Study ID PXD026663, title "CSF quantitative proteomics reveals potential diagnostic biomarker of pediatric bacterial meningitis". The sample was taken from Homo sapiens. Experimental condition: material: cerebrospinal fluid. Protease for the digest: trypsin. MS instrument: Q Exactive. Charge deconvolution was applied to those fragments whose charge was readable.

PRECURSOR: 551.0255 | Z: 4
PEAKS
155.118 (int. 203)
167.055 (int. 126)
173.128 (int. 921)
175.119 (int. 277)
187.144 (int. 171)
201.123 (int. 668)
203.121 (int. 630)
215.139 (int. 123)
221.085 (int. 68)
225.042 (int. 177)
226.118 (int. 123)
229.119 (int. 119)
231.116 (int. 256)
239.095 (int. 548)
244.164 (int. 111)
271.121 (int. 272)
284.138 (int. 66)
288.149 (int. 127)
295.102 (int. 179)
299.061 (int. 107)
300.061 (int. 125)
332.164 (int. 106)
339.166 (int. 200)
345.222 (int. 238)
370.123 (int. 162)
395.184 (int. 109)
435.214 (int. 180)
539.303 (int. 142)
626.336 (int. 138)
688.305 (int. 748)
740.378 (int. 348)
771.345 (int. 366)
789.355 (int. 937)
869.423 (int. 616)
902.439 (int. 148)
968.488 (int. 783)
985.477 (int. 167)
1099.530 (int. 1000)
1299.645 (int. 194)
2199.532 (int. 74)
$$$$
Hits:
1. MRPSTDTITVMVENSH(cam)GLR, more likely than not, 75%
2. other, less likely, 25%
Precursor neutral mass: 2200.073 Da
Peak assignments: y(9) at 1099.530, b(7) at 789.355, int. TV-CO at 173.128, y(8) at 968.488, b(6) at 688.305, int. TV at 201.123, int. VM-CO at 203.121, y(7) at 869.423, b(7)-H2O at 771.345, y(6) at 740.378, y(1) at 175.119, b(2)-NH3 at 271.121, int. VM at 231.116, y(3) at 345.222, y(11) at 1299.645, y(7)++ at 435.214, int. TI-CO at 187.144, b(9)-H2O at 985.477, b(8) at 902.439, y(4) at 539.303, y(5) at 626.336, b(2) at 288.149, int. TI at 215.139, int. VE at 229.119, b(7)++ at 395.184, int. TVM at 332.164